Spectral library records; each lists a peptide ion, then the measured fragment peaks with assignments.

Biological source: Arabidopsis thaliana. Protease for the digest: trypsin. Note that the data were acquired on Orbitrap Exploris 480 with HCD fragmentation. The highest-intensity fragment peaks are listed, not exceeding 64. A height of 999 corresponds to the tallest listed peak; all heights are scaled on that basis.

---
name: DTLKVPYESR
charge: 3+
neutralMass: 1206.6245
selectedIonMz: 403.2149
x: [120.081, 127.086, 129.102, 130.086, 136.075, 141.066, 143.118, 144.065, 147.113, 155.081, 157.133, 158.092, 159.076, 169.097, 171.149, 175.119, 182.092, 183.148, 185.128, 186.087, 186.124, 189.086, 197.091, 200.139, 214.118, 215.138, 217.081, 218.149, 226.118, 226.153, 228.170, 242.186, 243.134, 244.165, 247.109, 254.149, 256.165, 262.150, 265.118, 285.153, 287.837, 288.203, 306.182, 343.160, 359.239, 372.261, 373.183, 391.193, 393.733, 398.239, 442.232, 458.774, 471.327, 554.253, 557.328, 602.300, 605.377, 651.308, 684.445, 691.414, 706.391, 750.374, 813.484, 819.485]
i: [593, 82, 999, 122, 563, 90, 72, 173, 313, 165, 251, 272, 155, 158, 94, 365, 80, 124, 87, 179, 81, 121, 100, 93, 194, 82, 78, 121, 77, 117, 87, 92, 74, 438, 233, 77, 73, 175, 167, 77, 118, 168, 153, 99, 128, 157, 73, 231, 105, 116, 76, 162, 198, 139, 156, 83, 140, 367, 204, 79, 81, 130, 257, 193]
ann: [null, null, null, null, "immonium Y", null, null, null, null, null, null, "y1-NH3", null, null, null, "y1", null, null, null, null, null, "a2", null, null, null, null, "b2", null, null, null, null, null, null, null, null, null, null, "y2", null, null, null, null, null, null, null, null, "y3-H2O", "y3", null, null, null, null, null, "y4", "b5", null, null, "y5", null, null, null, "y6", null, null]
Estimated confidence: very high, 99%

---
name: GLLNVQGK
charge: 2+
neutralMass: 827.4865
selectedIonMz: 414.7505
x: [120.081, 129.066, 129.102, 130.086, 136.075, 140.070, 143.118, 147.044, 147.112, 158.080, 159.113, 171.112, 171.149, 175.119, 183.113, 183.149, 185.091, 186.123, 187.108, 193.097, 197.128, 201.122, 203.101, 204.134, 211.144, 213.087, 214.120, 215.138, 221.091, 228.134, 260.197, 268.166, 286.177, 300.191, 314.181, 315.165, 317.217, 326.966, 327.201, 332.193, 340.187, 344.976, 371.230, 389.236, 396.262, 399.007, 431.260, 453.270, 493.165, 494.165, 495.162, 502.321, 511.325, 528.274, 545.303, 599.376, 606.247, 607.251, 608.236, 658.388, 663.270, 664.270, 665.265, 700.420]
i: [115, 40, 405, 142, 538, 170, 525, 35, 230, 62, 37, 146, 51, 114, 61, 602, 150, 144, 35, 31, 31, 59, 117, 999, 275, 65, 37, 64, 56, 108, 124, 128, 60, 303, 52, 55, 239, 140, 110, 94, 146, 771, 84, 79, 87, 32, 64, 47, 54, 62, 33, 87, 33, 35, 182, 228, 29, 40, 29, 191, 60, 223, 97, 33]
ann: [null, null, "y1-H2O", "y1-NH3", null, null, "a2", null, "y1", null, null, "b2", null, null, null, null, null, "y2-H2O", "y2-NH3", null, null, null, null, "y2", null, null, null, null, null, null, null, null, null, null, "y3-H2O", "y3-NH3", null, null, "int LNV", "y3", null, null, null, null, null, null, "y4", null, null, null, null, null, null, "y5-NH3", "y5", null, null, null, null, "y6", null, null, null, null]
Estimated confidence: very high, 99%